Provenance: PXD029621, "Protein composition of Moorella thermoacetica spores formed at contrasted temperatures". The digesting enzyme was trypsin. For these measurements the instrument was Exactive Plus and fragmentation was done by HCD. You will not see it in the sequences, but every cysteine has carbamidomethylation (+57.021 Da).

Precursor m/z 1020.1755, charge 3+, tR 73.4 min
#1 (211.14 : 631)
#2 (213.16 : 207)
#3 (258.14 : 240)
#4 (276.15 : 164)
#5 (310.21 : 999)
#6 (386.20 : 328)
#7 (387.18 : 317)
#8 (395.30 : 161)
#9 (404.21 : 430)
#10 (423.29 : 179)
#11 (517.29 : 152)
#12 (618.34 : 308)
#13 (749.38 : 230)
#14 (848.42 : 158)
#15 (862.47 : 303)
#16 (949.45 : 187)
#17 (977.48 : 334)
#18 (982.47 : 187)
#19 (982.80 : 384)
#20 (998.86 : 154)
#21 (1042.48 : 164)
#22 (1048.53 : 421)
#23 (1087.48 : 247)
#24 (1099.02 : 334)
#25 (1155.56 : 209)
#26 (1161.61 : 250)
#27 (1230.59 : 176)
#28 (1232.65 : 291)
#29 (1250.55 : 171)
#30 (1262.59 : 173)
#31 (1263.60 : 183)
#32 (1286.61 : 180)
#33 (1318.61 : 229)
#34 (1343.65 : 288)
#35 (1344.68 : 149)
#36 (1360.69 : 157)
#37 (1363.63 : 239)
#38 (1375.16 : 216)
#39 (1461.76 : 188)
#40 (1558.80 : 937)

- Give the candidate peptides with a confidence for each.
  IPVINM[+15.9949]QCDLYHPTQALADIMTIQEK, 0.99

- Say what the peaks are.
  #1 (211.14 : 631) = b2
#2 (213.16 : 207) = internal-VI
#3 (258.14 : 240) = y2-H2O
#4 (276.15 : 164) = y2
#5 (310.21 : 999) = b3
#6 (386.20 : 328) = y3-H2O
#7 (387.18 : 317) = y3-NH3
#8 (395.30 : 161) = a4
#9 (404.21 : 430) = y3
#10 (423.29 : 179) = b4
#11 (517.29 : 152) = y4
#12 (618.34 : 308) = y5
#13 (749.38 : 230) = y6
#14 (848.42 : 158) = y15^2+
#15 (862.47 : 303) = y7
#16 (949.45 : 187) = b16^2+
#17 (977.48 : 334) = y8
#18 (982.47 : 187) = y25^3+
#19 (982.80 : 384) = y25^3+ M+1
#20 (998.86 : 154) = n/a
#21 (1042.48 : 164) = n/a
#22 (1048.53 : 421) = y9
#23 (1087.48 : 247) = b9
#24 (1099.02 : 334) = b19^2+
#25 (1155.56 : 209) = b20^2+
#26 (1161.61 : 250) = y10
#27 (1230.59 : 176) = n/a
#28 (1232.65 : 291) = y11
#29 (1250.55 : 171) = n/a
#30 (1262.59 : 173) = b22-H2O^2+
#31 (1263.60 : 183) = n/a
#32 (1286.61 : 180) = y22-CH4SO^2+
#33 (1318.61 : 229) = y22^2+
#34 (1343.65 : 288) = n/a
#35 (1344.68 : 149) = n/a
#36 (1360.69 : 157) = y12
#37 (1363.63 : 239) = b11
#38 (1375.16 : 216) = y23^2+
#39 (1461.76 : 188) = y13
#40 (1558.80 : 937) = y14